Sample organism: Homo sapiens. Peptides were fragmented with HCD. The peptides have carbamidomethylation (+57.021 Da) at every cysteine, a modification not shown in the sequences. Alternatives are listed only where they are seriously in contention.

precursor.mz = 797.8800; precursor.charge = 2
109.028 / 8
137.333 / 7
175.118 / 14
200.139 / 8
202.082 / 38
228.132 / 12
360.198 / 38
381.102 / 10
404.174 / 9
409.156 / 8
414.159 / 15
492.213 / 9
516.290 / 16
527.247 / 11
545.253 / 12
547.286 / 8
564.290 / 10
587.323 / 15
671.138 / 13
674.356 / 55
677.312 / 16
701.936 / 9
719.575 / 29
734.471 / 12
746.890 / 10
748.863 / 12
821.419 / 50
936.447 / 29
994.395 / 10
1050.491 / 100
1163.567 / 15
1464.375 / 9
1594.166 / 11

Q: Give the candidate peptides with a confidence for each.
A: ETSNINDFSAGVANR
Chance of being right: 99%

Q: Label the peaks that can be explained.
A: y1 = 175.118, internal NI-CO = 200.139, internal SN = 202.082, internal NI = 228.132, y3 = 360.198, b4-H2O = 414.159, y5 = 516.290, b5-H2O = 527.247, b5 = 545.253, y6 = 587.323, y7 = 674.356, y8 = 821.419, y9 = 936.447, y10 = 1050.491, y11 = 1163.567

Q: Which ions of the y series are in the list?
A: y1, y3, y5, y6, y7, y8, y9, y10 and y11.